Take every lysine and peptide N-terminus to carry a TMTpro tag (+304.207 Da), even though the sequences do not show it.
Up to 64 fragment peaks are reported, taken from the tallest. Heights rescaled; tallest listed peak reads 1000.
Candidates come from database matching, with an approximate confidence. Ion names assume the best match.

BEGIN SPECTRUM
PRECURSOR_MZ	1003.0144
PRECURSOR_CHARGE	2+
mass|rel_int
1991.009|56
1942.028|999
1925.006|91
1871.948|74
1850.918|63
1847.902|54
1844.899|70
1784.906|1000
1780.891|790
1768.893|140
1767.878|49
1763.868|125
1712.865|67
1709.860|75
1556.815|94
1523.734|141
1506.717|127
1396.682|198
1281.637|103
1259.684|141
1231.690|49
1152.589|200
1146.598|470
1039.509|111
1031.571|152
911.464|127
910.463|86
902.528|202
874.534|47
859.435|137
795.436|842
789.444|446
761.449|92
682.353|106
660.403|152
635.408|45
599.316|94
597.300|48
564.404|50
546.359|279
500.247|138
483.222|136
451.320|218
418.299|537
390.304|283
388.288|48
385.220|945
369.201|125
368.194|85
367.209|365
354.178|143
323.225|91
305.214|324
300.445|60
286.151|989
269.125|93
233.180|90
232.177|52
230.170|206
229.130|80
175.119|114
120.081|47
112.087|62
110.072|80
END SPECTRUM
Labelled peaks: y1 +R (175.119) | y2 +E(-18.01) (286.151) | y3 +V (385.220) | y4 +D (500.247) | y5 +V (599.316) | y7 +LM(+15.99) (859.435) | b1 +L (418.299) | b2 +Q (546.359) | b3 +N (660.403) | b4 +E (789.444) | b5 +I (902.528) | b6 +E (1031.571) | b7 +D (1146.598) | b8 +L (1259.684) | y2-17 (269.125) | y3-18 (367.209) | y3-17 (368.194) | y4-17 (483.222) | y6-64 (682.353) | y7-64 (795.436) | y8-64 (910.463) | y9-64 (1039.509) | y10-64 (1152.589) | y11-64 (1281.637) | y13-64 (1523.734) | b11-64 (1556.815) | a1 (390.304) | a4 (761.449) | a5 (874.534) | a8 (1231.690) | R-17 immonium (112.087) | whole tag (305.214)
Assignment: LQNEIEDLM(+15.99)VDVE(-18.01)R (0.90)
Mods: oxidation on M9 and dehydration on E13 | Formula: C79[13C]7H142N20[15N]2O30S | Theoretical neutral mass: 2004.0158 Da | Precursor mass error: -0.8 ppm | Intensity explained: 59% | Bond coverage: 13 of 13 | Residues the ladder does not order: none

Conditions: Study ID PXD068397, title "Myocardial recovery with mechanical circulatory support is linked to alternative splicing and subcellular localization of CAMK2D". Sample source (organism): Homo sapiens. Digestion: trypsin. MS instrument: Q Exactive HF-X. Fragments with a clear isotope pattern were recalculated as singly charged ions.